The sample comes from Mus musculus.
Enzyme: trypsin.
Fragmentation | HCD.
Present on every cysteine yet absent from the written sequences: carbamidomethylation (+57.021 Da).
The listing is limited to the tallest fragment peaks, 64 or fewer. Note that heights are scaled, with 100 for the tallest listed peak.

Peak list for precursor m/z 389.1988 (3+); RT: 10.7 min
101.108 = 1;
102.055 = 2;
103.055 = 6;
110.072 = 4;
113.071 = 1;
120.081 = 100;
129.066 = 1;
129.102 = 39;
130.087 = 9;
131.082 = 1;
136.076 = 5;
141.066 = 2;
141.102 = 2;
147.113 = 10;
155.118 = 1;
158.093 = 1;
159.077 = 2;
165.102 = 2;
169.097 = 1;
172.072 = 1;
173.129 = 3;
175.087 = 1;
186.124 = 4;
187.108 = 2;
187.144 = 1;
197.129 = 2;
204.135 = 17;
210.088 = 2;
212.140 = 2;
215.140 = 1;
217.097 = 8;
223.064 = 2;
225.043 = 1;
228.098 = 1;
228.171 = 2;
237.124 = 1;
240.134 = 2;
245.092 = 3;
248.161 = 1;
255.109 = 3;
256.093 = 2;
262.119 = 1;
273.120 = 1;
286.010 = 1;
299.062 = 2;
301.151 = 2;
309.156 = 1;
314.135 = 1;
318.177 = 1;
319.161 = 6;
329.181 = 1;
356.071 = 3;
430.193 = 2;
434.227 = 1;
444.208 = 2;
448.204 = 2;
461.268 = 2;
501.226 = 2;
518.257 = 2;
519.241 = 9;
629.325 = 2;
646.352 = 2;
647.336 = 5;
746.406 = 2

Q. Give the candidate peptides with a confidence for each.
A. FNGTVKAEN[Deamidated]GK
ID confidence: 0.99

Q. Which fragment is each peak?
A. immonium K (101.108) | immonium E (102.055) | immonium F (120.081) | y1-H2O (129.102) | y1-NH3 (130.087) | int(GT-CO) (131.082) | int(GT-H2O) (141.066) | y1 (147.113) | int(GT) (159.077) | int(NG) (172.072) | y2-H2O (186.124) | y2-NH3 (187.108) | y2 (204.135) | int(VK) (228.171) | b2-NH3 (245.092) | int(NGT-H2O) (255.109) | b2 (262.119) | int(NGT) (273.120) | y3-H2O (301.151) | y3 (319.161) | int(KAE) (329.181) | y4-H2O (430.193) | int(KAEN[Deamidated]) (444.208) | y4 (448.204) | y5-H2O (501.226) | y5 (519.241) | y6-H2O (629.325) | y6 (647.336) | y7 (746.406)

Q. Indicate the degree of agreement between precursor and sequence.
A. Error -2.5 ppm vs. calculated m/z 389.1998.